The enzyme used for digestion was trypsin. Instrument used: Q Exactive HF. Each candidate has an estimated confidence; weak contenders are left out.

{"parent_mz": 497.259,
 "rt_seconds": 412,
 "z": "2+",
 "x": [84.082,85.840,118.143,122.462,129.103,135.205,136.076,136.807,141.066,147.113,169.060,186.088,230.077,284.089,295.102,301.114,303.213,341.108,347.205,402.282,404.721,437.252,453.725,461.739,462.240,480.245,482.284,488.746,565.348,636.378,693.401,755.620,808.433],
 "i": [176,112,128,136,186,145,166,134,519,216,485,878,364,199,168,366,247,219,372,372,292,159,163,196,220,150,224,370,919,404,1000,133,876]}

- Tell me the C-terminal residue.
  Lysine, K.

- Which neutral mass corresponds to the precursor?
  992.503 Da, obtained as 2 × (m/z − 1.00728).

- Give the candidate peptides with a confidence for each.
  1) ANDGAYVRK: secure, 99%

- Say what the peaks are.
  84.082 imm K-NH3, 129.103 y1-H2O, 136.076 imm Y, 147.113 y1, 169.060 b2-NH3, 186.088 b2, 230.077 internal ND, 284.089 b3-NH3, 301.114 b3, 303.213 y2, 341.108 b4-NH3, 347.205 y6^2, 402.282 y3, 404.721 y7^2, 461.739 y8^2, 462.240 y8^2 M+1, 488.746 precursor-NH3^2, 565.348 y4, 636.378 y5, 693.401 y6, 808.433 y7

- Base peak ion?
  That's y6 at m/z 693.401, in other words the last 6 residues (GAYVRK), charge 1+.

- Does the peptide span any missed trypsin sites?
  1, namely after R8.